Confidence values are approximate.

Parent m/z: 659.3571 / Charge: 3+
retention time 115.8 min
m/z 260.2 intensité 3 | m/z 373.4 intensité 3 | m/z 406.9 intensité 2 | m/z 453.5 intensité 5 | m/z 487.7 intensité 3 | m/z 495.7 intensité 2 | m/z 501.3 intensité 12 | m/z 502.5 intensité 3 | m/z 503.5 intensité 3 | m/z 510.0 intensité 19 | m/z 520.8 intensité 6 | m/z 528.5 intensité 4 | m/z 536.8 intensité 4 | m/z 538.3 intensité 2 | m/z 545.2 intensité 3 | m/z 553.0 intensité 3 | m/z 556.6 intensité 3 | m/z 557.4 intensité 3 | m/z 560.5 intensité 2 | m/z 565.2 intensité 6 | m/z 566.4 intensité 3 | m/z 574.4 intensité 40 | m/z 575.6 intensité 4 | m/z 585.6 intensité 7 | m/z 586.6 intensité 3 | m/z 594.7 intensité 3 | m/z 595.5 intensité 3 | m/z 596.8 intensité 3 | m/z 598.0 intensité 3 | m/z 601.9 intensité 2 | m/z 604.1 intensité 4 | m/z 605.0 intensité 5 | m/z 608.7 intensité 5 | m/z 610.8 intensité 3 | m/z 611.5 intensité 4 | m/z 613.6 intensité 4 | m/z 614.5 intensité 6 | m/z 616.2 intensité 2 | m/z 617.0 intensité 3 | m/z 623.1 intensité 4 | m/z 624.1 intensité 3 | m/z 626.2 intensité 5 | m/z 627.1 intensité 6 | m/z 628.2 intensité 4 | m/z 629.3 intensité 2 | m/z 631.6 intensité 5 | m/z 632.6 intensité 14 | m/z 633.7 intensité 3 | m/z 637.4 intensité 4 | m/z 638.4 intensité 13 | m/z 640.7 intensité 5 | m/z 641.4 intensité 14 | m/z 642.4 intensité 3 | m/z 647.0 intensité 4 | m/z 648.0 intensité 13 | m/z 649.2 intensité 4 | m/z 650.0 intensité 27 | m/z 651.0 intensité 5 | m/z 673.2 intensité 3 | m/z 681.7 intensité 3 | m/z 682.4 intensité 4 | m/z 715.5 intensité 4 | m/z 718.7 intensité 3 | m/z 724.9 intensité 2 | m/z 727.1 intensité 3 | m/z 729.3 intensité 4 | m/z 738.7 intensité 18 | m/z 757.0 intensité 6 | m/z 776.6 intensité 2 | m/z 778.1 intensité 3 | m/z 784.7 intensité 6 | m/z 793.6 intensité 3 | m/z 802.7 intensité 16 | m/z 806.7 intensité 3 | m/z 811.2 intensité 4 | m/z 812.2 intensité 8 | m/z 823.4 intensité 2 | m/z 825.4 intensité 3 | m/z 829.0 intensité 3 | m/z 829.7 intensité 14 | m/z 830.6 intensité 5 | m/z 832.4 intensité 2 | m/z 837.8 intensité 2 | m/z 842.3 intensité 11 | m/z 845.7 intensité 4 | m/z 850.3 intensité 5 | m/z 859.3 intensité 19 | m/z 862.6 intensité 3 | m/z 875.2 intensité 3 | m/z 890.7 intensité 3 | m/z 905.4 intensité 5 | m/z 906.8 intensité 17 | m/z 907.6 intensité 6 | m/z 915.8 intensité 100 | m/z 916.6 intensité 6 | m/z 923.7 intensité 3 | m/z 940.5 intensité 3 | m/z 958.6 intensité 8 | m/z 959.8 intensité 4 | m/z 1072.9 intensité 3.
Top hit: RPPGGPGGGGDLENTLQLIK
P(correct): 99%
Modified residues: none | Monoisotopic mass: 1975.0487 Da | Precursor error: +0.4 ppm | Matched intensity: 43% | Bonds covered: 7 of 19 | Protein match: Olfactomedin like 3 (OLFML3, H6UWK6) | Protein positions: 225-244 | Residues whose order the peaks leave open: R1-L12, N14-T15
Labelled peaks: 373.4 -> y3; 501.3 -> y4; 502.5 -> y4+i; 510.0 -> b12²⁺; 574.4 -> b13²⁺; 614.5 -> y5; 738.7 -> b16²⁺; 802.7 -> b17²⁺; 829.7 -> y7; 830.6 -> y7+i; 859.3 -> b18²⁺; 906.8 -> b19-H2O²⁺; 915.8 -> b19²⁺; 958.6 -> y8; 959.8 -> y8+i

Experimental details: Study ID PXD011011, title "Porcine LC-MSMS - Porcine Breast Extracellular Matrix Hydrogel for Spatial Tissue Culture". Biological source: Sus scrofa domesticus. Recorded for this sample: material: decellularized breast fatty tissue extracellular matrix. Cleavage enzyme: trypsin. Instrument | LTQ Orbitrap Elite. Fragment tolerance: 0.5 m/z.